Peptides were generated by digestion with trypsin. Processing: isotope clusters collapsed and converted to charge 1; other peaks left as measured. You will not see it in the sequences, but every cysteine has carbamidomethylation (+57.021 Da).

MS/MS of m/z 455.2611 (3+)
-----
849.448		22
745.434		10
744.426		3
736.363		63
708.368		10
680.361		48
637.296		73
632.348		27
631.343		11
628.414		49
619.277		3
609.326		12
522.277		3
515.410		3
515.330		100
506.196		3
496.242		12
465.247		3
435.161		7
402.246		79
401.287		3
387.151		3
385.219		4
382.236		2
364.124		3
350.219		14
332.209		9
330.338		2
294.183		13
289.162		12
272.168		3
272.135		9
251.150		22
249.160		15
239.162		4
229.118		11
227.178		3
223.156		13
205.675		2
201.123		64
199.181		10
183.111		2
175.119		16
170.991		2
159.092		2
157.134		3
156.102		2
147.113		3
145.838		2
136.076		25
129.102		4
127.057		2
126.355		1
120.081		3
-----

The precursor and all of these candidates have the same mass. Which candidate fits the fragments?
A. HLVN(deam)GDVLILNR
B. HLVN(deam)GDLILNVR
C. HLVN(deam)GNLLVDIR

Select A (HLVN(deam)GDVLILNR). Matched b and y fragment ions: 11 for A, 6 for B and 5 for C.

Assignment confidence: confident
Fragment annotation: 175.119 -> y1+; 199.181 -> int LI-CO; 223.156 -> a2+; 227.178 -> int LI; 251.150 -> b2+; 272.135 -> y2-NH3+; 289.162 -> y2+; 332.209 -> b3-H2O+; 350.219 -> b3+; 385.219 -> y3-NH3+; 387.151 -> int VN(deam)GD; 402.246 -> y3+; 465.247 -> b4+; 515.330 -> y4+; 628.414 -> y5+; 637.296 -> b6+; 708.368 -> a7+; 736.363 -> b7+; 849.448 -> b8+